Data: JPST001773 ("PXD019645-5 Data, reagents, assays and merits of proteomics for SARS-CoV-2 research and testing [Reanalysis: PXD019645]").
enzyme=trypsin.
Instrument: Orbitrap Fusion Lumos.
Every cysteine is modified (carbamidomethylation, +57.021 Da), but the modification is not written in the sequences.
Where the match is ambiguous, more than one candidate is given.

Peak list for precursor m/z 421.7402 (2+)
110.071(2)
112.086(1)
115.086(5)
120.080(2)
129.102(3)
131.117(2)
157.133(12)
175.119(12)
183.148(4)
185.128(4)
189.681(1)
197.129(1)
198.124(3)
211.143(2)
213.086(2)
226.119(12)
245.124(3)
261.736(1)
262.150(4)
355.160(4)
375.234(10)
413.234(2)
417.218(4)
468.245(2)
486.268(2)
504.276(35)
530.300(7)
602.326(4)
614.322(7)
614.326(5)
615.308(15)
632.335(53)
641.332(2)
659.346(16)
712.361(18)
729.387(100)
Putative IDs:
#1 IPQELSR (possible)
#2 IPQEISR (possible)
Leucine and isoleucine cannot be told apart here.
Identified fragments, assuming the first:
175.12,y1
262.15,y2
375.23,y3
504.28,y4
632.34,y5
729.39,y6
211.14,b2
468.25,b4
245.12,y2-NH3
486.27,y4-H2O
614.33,y5-H2O
615.31,y5-NH3
712.36,y6-NH3
183.15,a2
198.12,internal PQ-CO
226.12,internal PQ
355.16,internal PQE
112.09,immonium R-NH3